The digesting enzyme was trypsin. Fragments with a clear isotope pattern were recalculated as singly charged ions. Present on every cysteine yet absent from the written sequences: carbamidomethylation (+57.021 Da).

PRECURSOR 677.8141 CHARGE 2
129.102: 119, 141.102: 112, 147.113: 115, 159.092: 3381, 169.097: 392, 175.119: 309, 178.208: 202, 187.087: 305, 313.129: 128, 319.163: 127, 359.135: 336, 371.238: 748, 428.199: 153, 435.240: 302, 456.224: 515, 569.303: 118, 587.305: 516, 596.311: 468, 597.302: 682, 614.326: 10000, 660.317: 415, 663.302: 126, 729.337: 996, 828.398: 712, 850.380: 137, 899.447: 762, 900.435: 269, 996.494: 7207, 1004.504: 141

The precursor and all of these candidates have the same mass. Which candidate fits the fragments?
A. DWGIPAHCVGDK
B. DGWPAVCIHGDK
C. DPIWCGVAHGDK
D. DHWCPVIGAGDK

Answer: B

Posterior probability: 99%
Fragment annotation:
ion	m/z
y9	996.494
imm(W)	159.092
y6	729.337
y8	899.447
y7	828.398
y4	456.224
PA internal	169.097
b3	359.135
PAVC internal	428.199
y3	319.163
y1-H2O	129.102
y5	569.303
y1	147.113
PA-CO internal	141.102